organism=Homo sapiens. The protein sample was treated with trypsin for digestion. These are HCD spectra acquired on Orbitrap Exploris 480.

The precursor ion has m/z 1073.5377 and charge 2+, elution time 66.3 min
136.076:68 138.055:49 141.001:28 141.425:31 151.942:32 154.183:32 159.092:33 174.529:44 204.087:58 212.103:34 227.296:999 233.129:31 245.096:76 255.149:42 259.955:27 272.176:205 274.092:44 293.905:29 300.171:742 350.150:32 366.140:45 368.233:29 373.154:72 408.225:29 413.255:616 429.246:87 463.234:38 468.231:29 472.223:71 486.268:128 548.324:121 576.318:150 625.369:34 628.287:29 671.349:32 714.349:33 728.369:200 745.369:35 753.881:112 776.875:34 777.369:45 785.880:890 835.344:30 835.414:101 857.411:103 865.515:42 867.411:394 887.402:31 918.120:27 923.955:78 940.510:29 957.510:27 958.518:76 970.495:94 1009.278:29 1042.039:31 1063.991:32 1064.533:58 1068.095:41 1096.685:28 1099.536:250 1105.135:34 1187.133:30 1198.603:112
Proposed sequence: WLLYPM(+15.99)QVELEGGQGPGQK
Confidence: firm, 99%
Mods: oxidation on M6; Chemical formula: C97H148N24O29S; Calculated mass: 2145.0565 Da; Mass error: +2.0 ppm; Bonds covered: 11 of 18; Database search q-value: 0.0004; Observed mass: 2145.061 Da
Ions assigned:
mz,ion
785.880,y(15)++
300.171,b(2)
413.255,b(3)
867.411,y(16)++
1099.536,y(11)
272.176,a(2)
728.369,y(8)
576.318,b(4)
486.268,y(5)
548.324,a(4)
753.881,y(15)-CH4SO++
1198.603,y(12)
857.411,y(9)
835.414,y(16)-CH4SO++
970.495,y(10)
429.246,y(4)
923.955,y(17)++
245.096,int(PM(+15.99))
373.154,int(PM(+15.99)Q)
472.223,int(PM(+15.99)QV)
136.076,Y immonium
1064.533,parent-H2O++
777.369,y(15)-NH3++
776.875,y(15)-H2O++
212.103,int(GPG)
714.349,int(PM(+15.99)QVEL)
159.092,W immonium
671.349,y(7)